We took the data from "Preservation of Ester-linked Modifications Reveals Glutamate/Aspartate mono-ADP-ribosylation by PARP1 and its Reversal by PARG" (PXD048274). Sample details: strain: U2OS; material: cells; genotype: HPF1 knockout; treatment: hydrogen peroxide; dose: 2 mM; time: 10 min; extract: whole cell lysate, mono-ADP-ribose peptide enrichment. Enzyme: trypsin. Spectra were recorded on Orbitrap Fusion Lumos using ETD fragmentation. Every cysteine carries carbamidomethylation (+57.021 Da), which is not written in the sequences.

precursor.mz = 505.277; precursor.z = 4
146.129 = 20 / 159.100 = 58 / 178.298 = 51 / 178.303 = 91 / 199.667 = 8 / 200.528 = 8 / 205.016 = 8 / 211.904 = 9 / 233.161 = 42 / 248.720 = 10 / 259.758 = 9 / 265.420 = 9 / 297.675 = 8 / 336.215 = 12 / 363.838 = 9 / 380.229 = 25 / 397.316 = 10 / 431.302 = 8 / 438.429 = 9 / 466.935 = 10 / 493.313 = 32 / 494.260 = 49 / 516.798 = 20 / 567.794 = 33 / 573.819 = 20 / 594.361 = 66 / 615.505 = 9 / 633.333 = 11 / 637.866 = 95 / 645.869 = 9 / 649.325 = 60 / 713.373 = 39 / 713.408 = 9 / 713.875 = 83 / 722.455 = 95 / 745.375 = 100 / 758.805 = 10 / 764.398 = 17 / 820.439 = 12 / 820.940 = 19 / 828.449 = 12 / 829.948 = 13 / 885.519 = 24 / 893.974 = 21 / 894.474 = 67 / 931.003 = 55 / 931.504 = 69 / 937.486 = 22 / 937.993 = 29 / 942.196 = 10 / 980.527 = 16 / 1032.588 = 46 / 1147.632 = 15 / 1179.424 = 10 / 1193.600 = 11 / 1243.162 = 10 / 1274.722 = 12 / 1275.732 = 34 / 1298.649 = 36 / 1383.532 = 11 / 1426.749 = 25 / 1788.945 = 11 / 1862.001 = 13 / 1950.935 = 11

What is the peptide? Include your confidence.
KSFLTKYFNKQPYPTR
Confidence: 0.99

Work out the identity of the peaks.
- c1, 146.13
- z1, 159.10
- c2, 233.16
- c3, 380.23
- c4, 493.31
- z8 2+, 494.26
- c8 2+, 516.80
- z9 2+, 567.79
- c9 2+, 573.82
- c5, 594.36
- y5, 633.33
- c10 2+, 637.87
- z10 2+, 649.33
- z11 2+, 713.37
- c6, 722.46
- z6, 745.38
- z13 2+, 820.44
- z13 2+ isotope, 820.94
- c7, 885.52
- z14 2+, 893.97
- c15 2+, 931.00
- c15 2+ isotope, 931.50
- z15 2+, 937.49
- z15 2+ isotope, 937.99
- c8, 1032.59
- c10, 1274.72
- z10+H, 1298.65
- z11+H, 1426.75